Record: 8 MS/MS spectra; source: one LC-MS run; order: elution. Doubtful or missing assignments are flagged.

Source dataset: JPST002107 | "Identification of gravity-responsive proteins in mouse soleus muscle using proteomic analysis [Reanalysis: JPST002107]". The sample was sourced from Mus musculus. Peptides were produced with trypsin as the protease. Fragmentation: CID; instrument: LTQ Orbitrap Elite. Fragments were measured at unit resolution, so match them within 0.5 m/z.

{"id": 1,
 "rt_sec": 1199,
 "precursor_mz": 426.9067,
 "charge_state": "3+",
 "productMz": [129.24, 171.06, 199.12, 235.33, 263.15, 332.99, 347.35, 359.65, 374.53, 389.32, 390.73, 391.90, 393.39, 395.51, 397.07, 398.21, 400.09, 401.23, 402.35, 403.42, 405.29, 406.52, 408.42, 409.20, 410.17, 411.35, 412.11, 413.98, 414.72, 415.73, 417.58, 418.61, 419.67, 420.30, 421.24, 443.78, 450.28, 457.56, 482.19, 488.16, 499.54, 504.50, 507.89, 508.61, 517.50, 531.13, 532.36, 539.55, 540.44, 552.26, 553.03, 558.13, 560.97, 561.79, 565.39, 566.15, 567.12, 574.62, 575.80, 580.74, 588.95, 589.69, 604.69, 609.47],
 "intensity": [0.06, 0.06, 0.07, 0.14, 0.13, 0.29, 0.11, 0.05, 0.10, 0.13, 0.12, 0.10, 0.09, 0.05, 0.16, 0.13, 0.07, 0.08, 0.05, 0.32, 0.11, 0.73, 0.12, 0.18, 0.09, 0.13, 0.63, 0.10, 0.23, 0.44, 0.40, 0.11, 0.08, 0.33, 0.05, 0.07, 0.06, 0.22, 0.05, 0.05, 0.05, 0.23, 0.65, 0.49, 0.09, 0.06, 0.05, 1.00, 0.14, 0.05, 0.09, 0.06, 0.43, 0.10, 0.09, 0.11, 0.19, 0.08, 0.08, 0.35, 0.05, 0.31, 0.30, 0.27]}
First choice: ASIK[+57.0215]KGEDFVK
How sure: 20%
Runners-up: ASIKK[+57.0215]GEDFVK (10%); something unlisted (70%)
Fragment ions, assuming the first: 393.39 y3+ | 412.11 y7++ | 457.56 b4+ | 504.50 y8++ | 508.61 y4+ | 517.50 b9++ | 560.97 y9++ | 567.12 b10++ | 604.69 y10++

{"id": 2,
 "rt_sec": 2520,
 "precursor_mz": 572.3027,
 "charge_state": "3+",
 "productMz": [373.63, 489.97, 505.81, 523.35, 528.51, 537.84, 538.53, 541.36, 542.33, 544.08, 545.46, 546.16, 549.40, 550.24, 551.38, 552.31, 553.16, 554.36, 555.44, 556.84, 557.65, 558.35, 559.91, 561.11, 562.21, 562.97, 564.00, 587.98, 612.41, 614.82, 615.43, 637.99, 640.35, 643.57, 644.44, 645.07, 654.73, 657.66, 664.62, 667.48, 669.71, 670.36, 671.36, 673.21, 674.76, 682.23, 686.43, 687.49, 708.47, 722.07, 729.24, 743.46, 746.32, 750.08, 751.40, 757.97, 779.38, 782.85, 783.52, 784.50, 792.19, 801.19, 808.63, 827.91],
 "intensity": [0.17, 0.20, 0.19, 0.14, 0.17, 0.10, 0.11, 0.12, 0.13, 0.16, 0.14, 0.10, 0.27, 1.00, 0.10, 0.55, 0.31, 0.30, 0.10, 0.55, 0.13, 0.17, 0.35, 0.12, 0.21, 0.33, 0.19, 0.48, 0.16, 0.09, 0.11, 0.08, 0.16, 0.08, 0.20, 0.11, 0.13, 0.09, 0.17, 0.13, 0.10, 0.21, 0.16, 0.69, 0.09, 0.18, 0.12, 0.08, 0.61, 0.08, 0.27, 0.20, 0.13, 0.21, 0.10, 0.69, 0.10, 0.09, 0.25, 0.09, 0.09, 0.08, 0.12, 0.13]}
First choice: VTVAGLAGK[+57.0215]DPVQC[+57.0215]SR
How sure: 50%
Runners-up: VTVAGLAGKD[+57.0215]PVQC[+57.0215]SR (20%); something unlisted (30%)
Fragment ions, assuming the first: 541.36 b6+ | 550.24 y4+ | 551.38 y4+ 13C | 552.31 y9++ | 587.98 y10++ | 612.41 b7+ | 644.44 y11++ | 673.21 y12++ | 708.47 y13++ | 746.32 y6+ | 757.97 y14++ | 808.63 y15++

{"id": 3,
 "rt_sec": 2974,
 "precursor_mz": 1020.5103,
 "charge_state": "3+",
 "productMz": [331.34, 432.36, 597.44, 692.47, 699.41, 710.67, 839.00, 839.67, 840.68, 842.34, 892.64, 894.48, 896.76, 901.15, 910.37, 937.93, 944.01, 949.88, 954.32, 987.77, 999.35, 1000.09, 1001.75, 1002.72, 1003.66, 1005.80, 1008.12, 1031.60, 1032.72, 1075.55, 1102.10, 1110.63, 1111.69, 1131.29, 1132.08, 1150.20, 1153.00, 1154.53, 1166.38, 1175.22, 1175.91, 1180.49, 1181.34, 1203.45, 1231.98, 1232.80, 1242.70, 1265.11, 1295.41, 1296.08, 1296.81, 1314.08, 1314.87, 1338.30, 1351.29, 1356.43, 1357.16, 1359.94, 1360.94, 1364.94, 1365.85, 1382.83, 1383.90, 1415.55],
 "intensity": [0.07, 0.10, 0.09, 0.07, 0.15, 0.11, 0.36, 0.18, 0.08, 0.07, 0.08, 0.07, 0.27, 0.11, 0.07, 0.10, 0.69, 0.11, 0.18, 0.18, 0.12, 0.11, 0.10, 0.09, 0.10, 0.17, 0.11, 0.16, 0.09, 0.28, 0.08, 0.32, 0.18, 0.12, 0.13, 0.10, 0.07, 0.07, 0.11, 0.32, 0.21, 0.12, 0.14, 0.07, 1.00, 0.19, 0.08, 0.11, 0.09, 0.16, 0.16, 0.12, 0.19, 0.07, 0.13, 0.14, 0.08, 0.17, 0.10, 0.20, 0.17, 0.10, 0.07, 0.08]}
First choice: VLQQKLEAIEDDSGRETDSSSAPAVTPSK picked at isotope +1
How sure: 60%
Runners-up: something unlisted (40%)
Fragment ions: 331.34 y3+ | 432.36 y4+ | 597.44 b5+ | 692.47 b6-H2O+ | 699.41 y7+ | 839.00 y17++ | 842.34 b15++ | 896.76 y18++ | 954.32 y19++ | 1031.60 y11+ | 1032.72 y11+ 13C | 1110.63 y22++ | 1175.22 y23++ | 1180.49 b22++ | 1231.98 y24++ | 1296.08 y25++ | 1314.08 b25++ | 1359.94 y26++ | 1364.94 b26++ | 1382.83 b12+ | 1383.90 b12+ 13C

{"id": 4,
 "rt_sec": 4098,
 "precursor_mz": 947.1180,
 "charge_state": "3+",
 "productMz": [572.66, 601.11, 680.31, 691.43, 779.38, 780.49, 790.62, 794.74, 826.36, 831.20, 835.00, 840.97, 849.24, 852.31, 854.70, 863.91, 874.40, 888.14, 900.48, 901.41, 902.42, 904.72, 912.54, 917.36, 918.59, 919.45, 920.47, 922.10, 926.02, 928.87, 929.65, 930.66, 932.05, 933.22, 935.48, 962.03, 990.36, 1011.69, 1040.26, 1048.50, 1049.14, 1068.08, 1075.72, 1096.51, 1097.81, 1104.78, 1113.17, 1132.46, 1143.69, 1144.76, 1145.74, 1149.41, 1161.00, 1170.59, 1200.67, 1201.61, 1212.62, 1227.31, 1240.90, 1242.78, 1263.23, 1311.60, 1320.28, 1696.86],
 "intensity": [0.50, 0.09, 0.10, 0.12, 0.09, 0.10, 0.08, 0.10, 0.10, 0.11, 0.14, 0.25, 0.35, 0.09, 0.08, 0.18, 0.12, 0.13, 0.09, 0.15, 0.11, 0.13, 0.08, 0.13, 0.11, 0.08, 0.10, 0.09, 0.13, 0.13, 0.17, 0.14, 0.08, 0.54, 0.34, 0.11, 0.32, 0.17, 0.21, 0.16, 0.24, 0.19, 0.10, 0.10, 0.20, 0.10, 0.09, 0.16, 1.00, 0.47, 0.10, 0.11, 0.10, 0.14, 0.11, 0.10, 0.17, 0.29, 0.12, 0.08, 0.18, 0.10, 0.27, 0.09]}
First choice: [+57.0215]-GSNTC[+57.0215]ELVFEDC[+57.0215]KVPAANVLSQESK
How sure: 30%
Runners-up: GSNTC[+57.0215]E[+57.0215]LVFEDC[+57.0215]KVPAANVLSQESK (20%); GSNTC[+57.0215]ELVFEDC[+57.0215]K[+57.0215]VPAANVLSQESK (10%); something unlisted (40%)
Fragment ions, assuming the first: 572.66 y11++ | 691.43 y6+ | 790.62 y7+ or b13-H2O++ | 849.24 b14++ | 888.14 y16++ | 900.48 b8-H2O+ | 901.41 b8-NH3+ | 902.42 b8-NH3+ 13C | 933.22 b16++ | 1048.50 b9-NH3+ | 1132.46 y20++ | 1143.69 y11+ | 1144.76 y11+ 13C | 1242.78 y12+ | 1696.86 b14+

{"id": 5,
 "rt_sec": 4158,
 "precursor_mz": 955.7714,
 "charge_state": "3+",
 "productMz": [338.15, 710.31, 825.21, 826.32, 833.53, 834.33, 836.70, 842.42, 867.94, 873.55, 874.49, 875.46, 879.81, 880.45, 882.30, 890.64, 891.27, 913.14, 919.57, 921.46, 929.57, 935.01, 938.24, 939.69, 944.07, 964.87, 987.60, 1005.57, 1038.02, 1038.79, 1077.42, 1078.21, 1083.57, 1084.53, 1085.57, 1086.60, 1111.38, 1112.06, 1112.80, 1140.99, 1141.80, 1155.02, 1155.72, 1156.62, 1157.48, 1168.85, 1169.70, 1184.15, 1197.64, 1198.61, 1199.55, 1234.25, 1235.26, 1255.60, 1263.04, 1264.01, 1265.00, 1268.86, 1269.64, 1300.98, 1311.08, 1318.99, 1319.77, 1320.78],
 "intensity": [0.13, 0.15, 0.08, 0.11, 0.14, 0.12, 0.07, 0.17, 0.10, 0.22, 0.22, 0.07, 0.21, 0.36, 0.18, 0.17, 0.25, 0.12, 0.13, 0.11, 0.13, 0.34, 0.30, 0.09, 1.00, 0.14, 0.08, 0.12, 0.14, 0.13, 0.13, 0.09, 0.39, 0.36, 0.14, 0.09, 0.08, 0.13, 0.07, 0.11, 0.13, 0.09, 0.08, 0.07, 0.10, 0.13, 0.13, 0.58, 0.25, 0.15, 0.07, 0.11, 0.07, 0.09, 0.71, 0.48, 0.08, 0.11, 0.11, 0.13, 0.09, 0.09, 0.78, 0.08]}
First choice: QVIGTGSFFPK[+58.0055]GEDFYC[+57.0215]VTC[+57.0215]HETK
How sure: 30%
Runners-up: something unlisted (70%)
Fragment ions: 873.55 b22+++ | 874.49 y7+ | 875.46 y7+ 13C | 880.45 y22+++ | 919.57 b9-H2O+ | 964.87 y15++ | 987.60 b17-H2O++ | 1112.06 y17++ | 1155.72 y18++ | 1184.15 y19++ | 1197.64 y9+ | 1198.61 y9+ 13C | 1263.04 y21++ | 1319.77 y22++

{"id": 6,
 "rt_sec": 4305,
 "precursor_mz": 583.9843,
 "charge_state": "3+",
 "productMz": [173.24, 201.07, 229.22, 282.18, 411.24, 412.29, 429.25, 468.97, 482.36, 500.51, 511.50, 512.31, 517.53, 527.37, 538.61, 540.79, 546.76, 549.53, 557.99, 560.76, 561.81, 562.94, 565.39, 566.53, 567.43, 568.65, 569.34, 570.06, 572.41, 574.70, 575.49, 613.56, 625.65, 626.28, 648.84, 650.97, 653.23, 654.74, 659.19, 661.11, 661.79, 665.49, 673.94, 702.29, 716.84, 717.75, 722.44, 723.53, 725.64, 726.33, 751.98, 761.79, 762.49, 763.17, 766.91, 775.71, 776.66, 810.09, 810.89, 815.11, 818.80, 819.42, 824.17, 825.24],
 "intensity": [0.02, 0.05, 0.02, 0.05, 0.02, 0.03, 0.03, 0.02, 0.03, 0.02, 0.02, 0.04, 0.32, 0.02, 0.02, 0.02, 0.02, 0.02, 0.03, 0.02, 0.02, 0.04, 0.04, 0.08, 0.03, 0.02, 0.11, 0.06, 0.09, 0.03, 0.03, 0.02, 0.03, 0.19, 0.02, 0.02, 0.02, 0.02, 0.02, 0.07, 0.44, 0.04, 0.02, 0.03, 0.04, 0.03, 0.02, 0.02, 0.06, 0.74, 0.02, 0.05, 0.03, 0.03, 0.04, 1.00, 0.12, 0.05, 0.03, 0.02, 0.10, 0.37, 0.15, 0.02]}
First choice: LSVEALNSLTGEFK[+57.0215]GK
How sure: 50%
Runners-up: LSVEALNSLTGE[+57.0215]FKGK (15%); something unlisted (35%)
Fragment ions, assuming the first: 201.07 b2+ | 282.18 b3-H2O+ | 411.24 b4-H2O+ | 429.25 b4+ | 512.31 y9++ | 517.53 y14+++ | 569.34 y10++ | 626.28 y11++ | 661.79 y12++ | 665.49 y5+ | 722.44 y6+ | 726.33 y13++ | 775.71 y14++ | 819.42 y15++

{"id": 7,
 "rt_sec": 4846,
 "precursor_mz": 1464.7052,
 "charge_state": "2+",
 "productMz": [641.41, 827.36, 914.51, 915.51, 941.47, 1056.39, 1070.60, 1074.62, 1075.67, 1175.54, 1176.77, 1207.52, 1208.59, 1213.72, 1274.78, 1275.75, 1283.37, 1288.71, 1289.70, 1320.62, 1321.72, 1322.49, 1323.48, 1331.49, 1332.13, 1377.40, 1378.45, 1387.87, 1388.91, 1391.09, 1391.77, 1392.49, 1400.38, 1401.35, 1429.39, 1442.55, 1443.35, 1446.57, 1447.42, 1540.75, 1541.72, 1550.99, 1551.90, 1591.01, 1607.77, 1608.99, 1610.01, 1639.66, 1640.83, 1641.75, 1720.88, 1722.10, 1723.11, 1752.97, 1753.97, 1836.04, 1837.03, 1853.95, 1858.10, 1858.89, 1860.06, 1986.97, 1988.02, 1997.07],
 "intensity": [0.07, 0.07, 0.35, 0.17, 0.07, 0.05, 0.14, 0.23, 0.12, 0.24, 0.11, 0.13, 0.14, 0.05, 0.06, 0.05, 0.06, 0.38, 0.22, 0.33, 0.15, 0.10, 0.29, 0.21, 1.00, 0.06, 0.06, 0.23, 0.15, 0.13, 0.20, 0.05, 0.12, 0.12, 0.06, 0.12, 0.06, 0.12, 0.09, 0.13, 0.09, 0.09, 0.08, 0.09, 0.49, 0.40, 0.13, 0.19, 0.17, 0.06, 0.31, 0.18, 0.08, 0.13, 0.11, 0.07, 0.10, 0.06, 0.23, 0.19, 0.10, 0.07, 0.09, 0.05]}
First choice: AGHPFMWNEHLGYVLTC[+57.0215]PSNLGTGLR picked at isotope +1
How sure: 70%
Runners-up: AGHPFMWNEHLGYVLTC[+57.0215]PSN[+0.9840]LGTGLR (5%); something unlisted (25%)
Fragment ions, assuming the first: 641.41 b6+ | 827.36 b7+ | 914.51 y9+ | 915.51 y9+ 13C | 941.47 b8+ | 1070.60 b9+ | 1074.62 y10+ | 1075.67 y10+ 13C | 1175.54 y11+ | 1207.52 b10+ | 1288.71 y12+ | 1289.70 y12+ 13C | 1320.62 b11+ | 1321.72 b11+ 13C | 1332.13 y23++ | 1387.87 y13+ | 1388.91 y13+ 13C | 1400.38 y24++ | 1540.75 b13+ | 1541.72 b13+ 13C | 1550.99 y14+ | 1551.90 y14+ 13C | 1607.77 y15+ | 1639.66 b14+ | 1640.83 b14+ 13C | 1720.88 y16+ | 1752.97 b15+ | 1753.97 b15+ 13C | 1836.04 b16-H2O+ | 1853.95 b16+ | 1858.10 y17+ | 1986.97 y18+ | 1988.02 y18+ 13C | 1997.07 b17-NH3+

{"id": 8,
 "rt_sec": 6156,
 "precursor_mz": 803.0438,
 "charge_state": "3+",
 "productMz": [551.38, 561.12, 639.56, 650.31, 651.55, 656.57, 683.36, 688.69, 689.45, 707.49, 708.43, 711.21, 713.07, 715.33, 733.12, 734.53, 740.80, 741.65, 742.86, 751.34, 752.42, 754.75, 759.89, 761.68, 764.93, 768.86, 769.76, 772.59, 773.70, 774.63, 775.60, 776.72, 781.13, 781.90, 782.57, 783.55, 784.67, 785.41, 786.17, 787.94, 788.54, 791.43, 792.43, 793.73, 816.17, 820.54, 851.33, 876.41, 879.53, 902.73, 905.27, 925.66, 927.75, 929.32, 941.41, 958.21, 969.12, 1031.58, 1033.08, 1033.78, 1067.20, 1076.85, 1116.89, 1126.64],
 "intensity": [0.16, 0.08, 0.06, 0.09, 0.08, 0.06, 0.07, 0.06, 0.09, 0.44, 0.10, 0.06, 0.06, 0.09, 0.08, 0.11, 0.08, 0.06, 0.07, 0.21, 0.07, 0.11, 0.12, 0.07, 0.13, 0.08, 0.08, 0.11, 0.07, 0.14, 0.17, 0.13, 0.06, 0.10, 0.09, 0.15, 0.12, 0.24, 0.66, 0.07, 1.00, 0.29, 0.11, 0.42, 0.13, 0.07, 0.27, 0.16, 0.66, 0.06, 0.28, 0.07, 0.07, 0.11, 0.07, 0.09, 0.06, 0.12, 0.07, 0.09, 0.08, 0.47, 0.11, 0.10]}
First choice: unknown